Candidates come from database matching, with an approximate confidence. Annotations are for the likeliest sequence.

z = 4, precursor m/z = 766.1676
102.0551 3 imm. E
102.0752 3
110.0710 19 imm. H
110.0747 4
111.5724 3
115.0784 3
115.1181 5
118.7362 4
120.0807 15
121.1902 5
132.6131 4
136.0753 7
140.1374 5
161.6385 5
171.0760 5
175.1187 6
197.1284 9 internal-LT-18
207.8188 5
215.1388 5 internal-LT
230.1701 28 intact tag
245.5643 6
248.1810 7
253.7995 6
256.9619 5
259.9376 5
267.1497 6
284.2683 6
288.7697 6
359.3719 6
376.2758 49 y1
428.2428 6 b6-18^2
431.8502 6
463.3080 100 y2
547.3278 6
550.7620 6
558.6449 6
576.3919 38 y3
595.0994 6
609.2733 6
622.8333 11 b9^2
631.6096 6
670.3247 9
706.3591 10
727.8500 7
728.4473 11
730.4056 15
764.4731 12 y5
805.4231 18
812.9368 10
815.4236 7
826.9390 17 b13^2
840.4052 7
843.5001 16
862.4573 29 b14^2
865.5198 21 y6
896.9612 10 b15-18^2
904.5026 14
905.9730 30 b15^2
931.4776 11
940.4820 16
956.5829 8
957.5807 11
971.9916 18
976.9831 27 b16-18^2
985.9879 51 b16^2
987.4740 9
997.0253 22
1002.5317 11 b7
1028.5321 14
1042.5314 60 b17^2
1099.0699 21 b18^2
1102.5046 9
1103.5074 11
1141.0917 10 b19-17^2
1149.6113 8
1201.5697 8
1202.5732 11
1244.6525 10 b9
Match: VK(tmt)EEGTELELTGHASC(cam)IITSTLSK(tmt)
Confidence: 99%
Alternative assignments: none in contention
PTMs: a TMT 6/10/11-plex tag on K2, carbamidomethylation on C16 and a TMT 6/10/11-plex tag on K24; Error: -0.2 ppm; Intensity explained: 56%; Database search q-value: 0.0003; Source protein: Pregnancy zone protein-like (PZP, A0ABI7YCX2); Protein positions: 324-347; Taxon: Felis catus; Measured neutral mass: 3060.641 Da; Order not fixed by the main ion series: V1-E7, L8-E9, L10-H13, S20-T21

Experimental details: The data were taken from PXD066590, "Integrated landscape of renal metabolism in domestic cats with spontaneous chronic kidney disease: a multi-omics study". This one is from Felis catus. Experimental condition: material: kidney medulla. For digestion, trypsin was used. MS instrument: Orbitrap Fusion Lumos.